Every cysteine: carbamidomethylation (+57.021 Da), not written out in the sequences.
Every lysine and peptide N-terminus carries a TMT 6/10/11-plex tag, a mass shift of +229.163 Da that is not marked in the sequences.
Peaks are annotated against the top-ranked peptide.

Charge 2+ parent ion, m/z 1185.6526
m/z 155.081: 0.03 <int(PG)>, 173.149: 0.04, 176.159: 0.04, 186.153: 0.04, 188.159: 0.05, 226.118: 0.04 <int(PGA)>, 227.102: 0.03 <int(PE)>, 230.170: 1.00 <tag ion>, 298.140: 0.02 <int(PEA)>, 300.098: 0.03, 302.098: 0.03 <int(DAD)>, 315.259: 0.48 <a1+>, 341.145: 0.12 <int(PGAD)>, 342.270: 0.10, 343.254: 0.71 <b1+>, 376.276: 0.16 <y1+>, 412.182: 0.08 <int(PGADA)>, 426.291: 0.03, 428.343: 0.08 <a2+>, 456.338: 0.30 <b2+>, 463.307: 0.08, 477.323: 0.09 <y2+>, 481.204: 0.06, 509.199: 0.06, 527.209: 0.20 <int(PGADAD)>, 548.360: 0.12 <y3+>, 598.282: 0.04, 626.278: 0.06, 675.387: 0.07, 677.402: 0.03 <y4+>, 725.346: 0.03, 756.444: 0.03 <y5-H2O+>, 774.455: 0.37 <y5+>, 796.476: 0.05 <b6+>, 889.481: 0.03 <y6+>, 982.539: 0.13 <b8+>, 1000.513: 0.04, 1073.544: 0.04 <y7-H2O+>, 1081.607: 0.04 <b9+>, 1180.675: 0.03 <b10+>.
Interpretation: IIPGADADVVVW(ox)DPEATK (confidence 0.75)
Precursor neutral mass: 2369.291 Da

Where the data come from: Species: Mus musculus. Experimental condition: strain: C57BL/6J background; material: hippocampus; time: postnatal day 20; extract: total proteome (phospho-enrichment flow-through), high-pH reversed-phase fraction; tmt mix: 5 control and 5 Ndr1/2 double knockout hippocampi; fraction: high-pH fraction 4. The proteins were cleaved with trypsin. MS2 spectra: HCD, acquired on Orbitrap Eclipse.